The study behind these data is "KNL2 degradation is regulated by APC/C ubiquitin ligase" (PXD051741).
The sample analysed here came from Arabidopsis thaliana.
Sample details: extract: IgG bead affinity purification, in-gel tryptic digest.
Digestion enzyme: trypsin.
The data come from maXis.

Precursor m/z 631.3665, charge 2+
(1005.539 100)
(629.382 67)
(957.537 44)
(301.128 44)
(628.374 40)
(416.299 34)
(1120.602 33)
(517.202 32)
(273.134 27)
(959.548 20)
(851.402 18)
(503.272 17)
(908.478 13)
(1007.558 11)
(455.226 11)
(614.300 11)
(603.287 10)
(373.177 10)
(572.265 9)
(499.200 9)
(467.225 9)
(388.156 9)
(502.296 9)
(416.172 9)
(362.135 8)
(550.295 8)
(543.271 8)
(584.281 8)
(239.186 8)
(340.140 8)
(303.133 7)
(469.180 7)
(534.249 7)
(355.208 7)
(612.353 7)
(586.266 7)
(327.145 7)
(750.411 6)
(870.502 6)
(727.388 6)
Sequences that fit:
#1 KKPSASIFLDR | 90%
Modified residues: none; Chemical formula: C57H96N16O16; Calculated mass: 1260.7190 Da; Share of listed intensity explained: 21%; Backbone bonds with an ion: 4 of 10; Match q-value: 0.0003; From protein: Putative transcription elongation factor SPT5 homolog 1 (At4g08350, Q9STN3); Residues: 83-93; Species: Arabidopsis thaliana; Precursor neutral mass: 1260.718 Da; Order not fixed by the main ion series: S4-A5, S6-I7, F8-R11
Fragment ions:
239.186,b2-H2O
503.272,y9 2+
550.295,y4
750.411,y6
908.478,y8
1005.539,y9